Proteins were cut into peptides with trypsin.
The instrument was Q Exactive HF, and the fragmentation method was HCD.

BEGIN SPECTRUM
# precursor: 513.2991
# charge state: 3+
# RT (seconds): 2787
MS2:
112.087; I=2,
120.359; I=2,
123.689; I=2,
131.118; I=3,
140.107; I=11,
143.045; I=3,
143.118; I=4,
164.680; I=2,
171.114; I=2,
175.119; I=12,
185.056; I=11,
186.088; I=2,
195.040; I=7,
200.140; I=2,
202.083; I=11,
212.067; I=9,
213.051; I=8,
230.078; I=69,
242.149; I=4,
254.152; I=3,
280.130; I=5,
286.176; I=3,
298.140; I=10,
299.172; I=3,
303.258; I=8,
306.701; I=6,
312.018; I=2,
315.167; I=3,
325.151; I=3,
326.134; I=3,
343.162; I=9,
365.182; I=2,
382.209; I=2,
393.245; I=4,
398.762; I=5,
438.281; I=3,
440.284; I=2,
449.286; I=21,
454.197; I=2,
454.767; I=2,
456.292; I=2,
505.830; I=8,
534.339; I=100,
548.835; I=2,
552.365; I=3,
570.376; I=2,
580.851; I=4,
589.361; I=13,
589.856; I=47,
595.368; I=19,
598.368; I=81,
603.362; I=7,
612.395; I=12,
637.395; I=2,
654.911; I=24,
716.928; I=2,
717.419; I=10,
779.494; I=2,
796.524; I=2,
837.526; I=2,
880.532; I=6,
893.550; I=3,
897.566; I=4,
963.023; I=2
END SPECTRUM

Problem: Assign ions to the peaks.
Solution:
imm. R-NH3	112.09
internal-GI-CO	143.12
internal-GI	171.11
y1	175.12
internal-QG	186.09
a2	202.08
b2-H2O	212.07
b2-NH3	213.05
b2	230.08
internal-IQ	242.15
internal-TK[+56.0262]	286.18
internal-IQG	299.17
y5^2+	306.70
a3	315.17
b3-H2O	325.15
b3-NH3	326.13
b3	343.16
y6^2+	398.76
internal-PAIR	438.28
y7-H2O^2+	440.28
y7^2+	449.29
b4-NH3	454.20
y8^2+	505.83
y9^2+	534.34
y10-H2O^2+	589.36
y10-NH3^2+	589.86
y5-NH3	595.37
y10^2+	598.37
y5	612.40
y11^2+	654.91
y6-NH3	779.49
y6	796.52
y7-NH3	880.53
y7	897.57

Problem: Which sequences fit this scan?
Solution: DNIQGITK[+56.0262]PAIRR
Posterior probability: 0.90
Not ruled out: n/a

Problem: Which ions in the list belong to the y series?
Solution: y1, y5, y6, y7, y8, y9, y10 and y11.